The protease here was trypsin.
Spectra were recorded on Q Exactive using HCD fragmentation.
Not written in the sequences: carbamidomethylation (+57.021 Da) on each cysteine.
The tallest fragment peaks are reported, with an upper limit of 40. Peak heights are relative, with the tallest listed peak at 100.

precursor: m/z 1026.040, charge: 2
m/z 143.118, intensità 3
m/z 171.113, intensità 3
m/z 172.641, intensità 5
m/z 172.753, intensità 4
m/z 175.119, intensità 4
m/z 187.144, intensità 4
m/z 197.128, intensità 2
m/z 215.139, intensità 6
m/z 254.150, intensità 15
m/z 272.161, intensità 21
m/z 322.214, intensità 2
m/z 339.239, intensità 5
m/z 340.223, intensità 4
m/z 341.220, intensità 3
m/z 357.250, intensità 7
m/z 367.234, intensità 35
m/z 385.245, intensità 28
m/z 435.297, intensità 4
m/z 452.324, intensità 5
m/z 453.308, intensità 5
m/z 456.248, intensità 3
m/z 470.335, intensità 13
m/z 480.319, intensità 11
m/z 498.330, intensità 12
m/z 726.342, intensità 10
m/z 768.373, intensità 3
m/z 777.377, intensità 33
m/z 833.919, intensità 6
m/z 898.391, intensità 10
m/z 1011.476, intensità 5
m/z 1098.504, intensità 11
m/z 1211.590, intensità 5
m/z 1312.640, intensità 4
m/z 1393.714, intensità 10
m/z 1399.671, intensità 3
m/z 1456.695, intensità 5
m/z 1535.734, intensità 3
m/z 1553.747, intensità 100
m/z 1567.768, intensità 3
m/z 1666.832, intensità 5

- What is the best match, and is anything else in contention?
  {"GLTLLPGSTLSLGDSTSFER": "99%"}

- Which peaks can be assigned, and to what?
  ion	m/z
y1	175.119
y6	726.342
y8	898.391
y9	1011.476
y10	1098.504
y11	1211.590
y12	1312.640
y13	1399.671
y14	1456.695
y15	1553.747
y15²⁺	777.377
y16	1666.832
y16²⁺	833.919
b2	171.113
b3	272.161
b4	385.245
b5	498.330
y15-H2O	1535.734
y15-H2O²⁺	768.373
b3-H2O	254.150
b4-H2O	367.234
b5-H2O	480.319
a2	143.118
a4	357.250
a5	470.335
internal LT-CO	187.144
internal LT-H2O	197.128
internal LT	215.139
internal PGSTL	456.248

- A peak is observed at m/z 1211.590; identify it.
  That peak, m/z 1211.590, is y11: the last 11 residues (LSLGDSTSFER), charge 1+.

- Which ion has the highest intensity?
  m/z 1553.747, ion y15, the last 15 residues (PGSTLSLGDSTSFER), charge 1+.

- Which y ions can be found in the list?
  y1, y6, y8, y9, y10, y11, y12, y13, y14, y15 and y16.

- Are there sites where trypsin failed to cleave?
  Missed cleavages: none.